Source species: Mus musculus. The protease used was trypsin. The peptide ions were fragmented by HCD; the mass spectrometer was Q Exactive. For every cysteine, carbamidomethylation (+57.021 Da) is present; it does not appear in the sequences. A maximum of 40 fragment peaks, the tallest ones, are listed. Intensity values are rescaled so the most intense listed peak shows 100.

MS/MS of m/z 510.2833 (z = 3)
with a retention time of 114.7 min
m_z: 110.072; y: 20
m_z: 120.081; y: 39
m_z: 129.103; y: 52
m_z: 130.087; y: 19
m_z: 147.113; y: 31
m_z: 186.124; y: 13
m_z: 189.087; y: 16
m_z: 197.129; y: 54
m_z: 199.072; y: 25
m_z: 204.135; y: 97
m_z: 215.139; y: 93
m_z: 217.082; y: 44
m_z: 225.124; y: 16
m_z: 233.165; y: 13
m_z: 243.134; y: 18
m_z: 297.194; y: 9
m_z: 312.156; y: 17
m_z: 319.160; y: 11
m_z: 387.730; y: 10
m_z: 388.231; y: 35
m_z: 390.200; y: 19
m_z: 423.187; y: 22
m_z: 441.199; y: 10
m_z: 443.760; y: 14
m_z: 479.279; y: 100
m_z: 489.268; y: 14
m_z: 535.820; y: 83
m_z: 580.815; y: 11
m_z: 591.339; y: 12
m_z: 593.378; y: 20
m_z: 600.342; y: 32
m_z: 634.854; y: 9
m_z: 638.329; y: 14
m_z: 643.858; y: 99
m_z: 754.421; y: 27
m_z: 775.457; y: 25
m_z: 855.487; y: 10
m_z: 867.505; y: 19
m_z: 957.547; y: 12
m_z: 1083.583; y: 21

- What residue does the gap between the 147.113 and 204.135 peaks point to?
  The separation is 57.022, consistent with glycine (G) at residue mass 57.021.

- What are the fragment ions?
  129.103 y1-H2O; 130.087 y1-NH3; 147.113 y1; 186.124 y2-H2O; 189.087 internal SE-CO; 199.072 internal SE-H2O; 204.135 y2; 215.139 a2; 217.082 internal SE; 225.124 b2-H2O; 243.134 b2; 312.156 b3-H2O; 319.160 y3; 390.200 y4; 441.199 b4-H2O; 443.760 y8^2; 479.279 y9^2; 489.268 y5; 535.820 y10^2; 591.339 y11-H2O^2; 600.342 y11^2; 634.854 y12-H2O^2; 643.858 y12^2; 957.547 y9

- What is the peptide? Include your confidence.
  1. ELSEIAQRIVAN[+0.9840]GK | 99%